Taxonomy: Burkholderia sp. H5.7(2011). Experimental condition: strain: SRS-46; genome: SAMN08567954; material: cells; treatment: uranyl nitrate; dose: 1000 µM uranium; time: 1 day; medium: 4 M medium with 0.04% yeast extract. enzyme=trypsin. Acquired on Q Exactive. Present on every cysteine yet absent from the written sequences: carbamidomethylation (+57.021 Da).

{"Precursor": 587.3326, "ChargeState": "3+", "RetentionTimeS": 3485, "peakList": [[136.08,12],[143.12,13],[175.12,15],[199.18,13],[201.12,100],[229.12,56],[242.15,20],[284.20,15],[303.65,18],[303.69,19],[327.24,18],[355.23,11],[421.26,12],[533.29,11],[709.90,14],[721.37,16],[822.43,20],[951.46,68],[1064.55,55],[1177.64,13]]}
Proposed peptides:
* DLIAGLLLETYHFVR (prob. 0.99)
Precursor mass error: +5.2 ppm
Matched intensity: 82%
Backbone bonds with an ion: 9 of 14
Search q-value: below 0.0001
Order not shown by the fragments: D1-L2, A4-L6, Y11-H12, F13-V14
Matched peaks: {"175.12": "y1", "421.26": "y3", "721.37": "y5", "822.43": "y6", "951.46": "y7", "1064.55": "y8", "1177.64": "y9", "709.90": "y12(2+)", "229.12": "b2", "201.12": "a2", "242.15": "int IAG", "284.20": "int GLL", "355.23": "int LIAG", "136.08": "Y immonium"}